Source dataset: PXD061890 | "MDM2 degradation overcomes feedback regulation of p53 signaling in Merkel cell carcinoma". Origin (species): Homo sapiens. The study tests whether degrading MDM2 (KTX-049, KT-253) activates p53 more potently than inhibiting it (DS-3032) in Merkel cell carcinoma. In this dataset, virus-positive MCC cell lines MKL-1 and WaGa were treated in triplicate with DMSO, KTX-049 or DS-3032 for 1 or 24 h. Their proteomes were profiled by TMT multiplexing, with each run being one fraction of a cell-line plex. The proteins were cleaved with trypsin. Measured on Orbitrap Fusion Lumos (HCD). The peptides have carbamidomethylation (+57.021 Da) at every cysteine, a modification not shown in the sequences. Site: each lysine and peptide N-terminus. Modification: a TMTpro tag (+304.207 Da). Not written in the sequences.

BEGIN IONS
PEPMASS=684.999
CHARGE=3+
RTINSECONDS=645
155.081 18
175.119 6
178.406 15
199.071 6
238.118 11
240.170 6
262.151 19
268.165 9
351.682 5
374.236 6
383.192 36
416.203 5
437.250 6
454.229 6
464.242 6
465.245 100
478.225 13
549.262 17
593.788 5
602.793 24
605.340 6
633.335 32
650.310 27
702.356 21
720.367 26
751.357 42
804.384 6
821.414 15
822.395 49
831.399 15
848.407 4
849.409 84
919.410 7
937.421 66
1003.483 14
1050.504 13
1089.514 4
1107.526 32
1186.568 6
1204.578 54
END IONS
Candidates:
  CPASEPGLDATTASESR [near certain]
Modified residues: only the fixed ones; Formula: C77[13C]7H138N22[15N]2O33S; Calculated monoisotopic mass: 2051.9754 Da; Intensity explained: 92%; Bonds covered: 14 of 16; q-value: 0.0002; Protein's organism: Homo sapiens; Precursor neutral mass: 2051.975 Da; Residues whose order the peaks leave open: P2-A3, S14-E15
Matched peaks:
175.12: y1
262.15: y2
478.23: y4
549.26: y5
650.31: y6
751.36: y7
822.40: y8
937.42: y9
1050.50: y10
1107.53: y11
1204.58: y12
602.79: y12^2
465.25: b1
633.34: b3
720.37: b4
849.41: b5
1003.48: b7
804.38: y8-H2O
919.41: y9-H2O
1089.51: y11-H2O
1186.57: y12-H2O
593.79: y12-H2O^2
702.36: b4-H2O
831.40: b5-H2O
437.25: a1
605.34: a3
821.41: a5
155.08: int(PG)
268.17: int(PGL)
383.19: int(PGLD)
454.23: int(PGLDA)